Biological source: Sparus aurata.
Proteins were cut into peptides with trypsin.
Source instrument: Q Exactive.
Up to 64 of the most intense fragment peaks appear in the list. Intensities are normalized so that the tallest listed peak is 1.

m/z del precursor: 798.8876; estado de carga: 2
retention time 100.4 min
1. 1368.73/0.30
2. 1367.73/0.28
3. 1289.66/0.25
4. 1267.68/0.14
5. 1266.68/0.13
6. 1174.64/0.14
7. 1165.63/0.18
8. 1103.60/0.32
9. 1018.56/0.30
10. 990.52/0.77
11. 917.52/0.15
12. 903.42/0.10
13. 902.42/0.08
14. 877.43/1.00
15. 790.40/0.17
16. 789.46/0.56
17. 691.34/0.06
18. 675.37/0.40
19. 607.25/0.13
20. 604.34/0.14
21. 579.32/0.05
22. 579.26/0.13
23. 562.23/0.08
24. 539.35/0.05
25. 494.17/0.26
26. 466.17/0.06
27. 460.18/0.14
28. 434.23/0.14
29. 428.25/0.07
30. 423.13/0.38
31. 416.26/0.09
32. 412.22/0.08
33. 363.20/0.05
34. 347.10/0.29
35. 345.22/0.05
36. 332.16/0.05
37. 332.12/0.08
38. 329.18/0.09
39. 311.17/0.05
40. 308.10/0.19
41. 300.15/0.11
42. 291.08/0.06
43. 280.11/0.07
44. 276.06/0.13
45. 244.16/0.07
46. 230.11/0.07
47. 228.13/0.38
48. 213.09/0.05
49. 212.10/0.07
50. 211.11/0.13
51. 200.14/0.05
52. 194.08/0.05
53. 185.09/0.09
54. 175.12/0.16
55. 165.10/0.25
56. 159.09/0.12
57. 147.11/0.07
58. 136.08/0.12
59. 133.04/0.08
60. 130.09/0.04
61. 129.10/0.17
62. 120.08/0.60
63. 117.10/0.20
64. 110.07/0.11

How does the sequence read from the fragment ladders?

The neutral mass calculated from the precursor m/z 798.8876 and charge 2+ is 1595.761 Da.

y fragments, read from the C-terminus, starting with one water and one proton (19.018):
y1 175.12: +156.10 = R
y3 363.20: +188.08 = a gap that fits G + M, or S + T (order open)
y4 434.23: +71.03 = A
y6 604.34: +170.11 = a gap that fits A + V, or G + L/I (order open)
y7 675.37: +71.03 = A
y8 790.40: +115.03 = D
y9 877.43: +87.03 = S
y10 990.52: +113.09 = L/I
y11 1103.60: +113.08 = L/I
y12 1174.64: +71.04 = A
y13 1289.66: +115.02 = D
Beyond the last y ion, up to the whole peptide (MH+): 307.11 = a gap that fits C(+57.02) + F (order open)

b-ion ladder, read starting at the N-terminus, from a single proton (1.007):
b2 308.10: +307.09 = a gap that fits C(+57.02) + F (order open)
b3 423.13: +115.03 = D
b4 494.17: +71.04 = A
b5 607.25: +113.08 = L/I

Combined: (307.09 Da)DALLSDA(170.11 Da)A(188.08 Da)R. These steps give only the mass of each gap. Each L may be isoleucine.

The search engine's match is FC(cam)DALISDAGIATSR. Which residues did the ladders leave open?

- FC(cam): calculated 307.099, observed 307.09
- GI: calculated 170.106, observed 170.11
- TS: calculated 188.080, observed 188.08
Calculated mass 1595.761 Da; observed 1595.761 Da.

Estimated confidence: 0.99
Labelled peaks:
120.08: Imm-F
133.04: Imm-C(cam)
175.12: y1
276.06: int C(cam)D
280.11: a2
300.15: int DAL
308.10: b2
347.10: int C(cam)DA
363.20: y3
423.13: b3
434.23: y4
460.18: int C(cam)DAL
466.17: a4
494.17: b4
579.26: a5
604.34: y6
607.25: b5
675.37: y7
790.40: y8
877.43: y9
990.52: y10
1103.60: y11
1174.64: y12
1289.66: y13
Likely co-fragmented peptide: VQTTFTQPLYAGLR/2 at m/z 797.93, with b2 228.13, b3 329.18, y3 345.22, y4 416.26, y5 579.32, y7 789.46, y8 917.52, y9 1018.56, y10 1165.63, y11 1266.68, y12 1367.73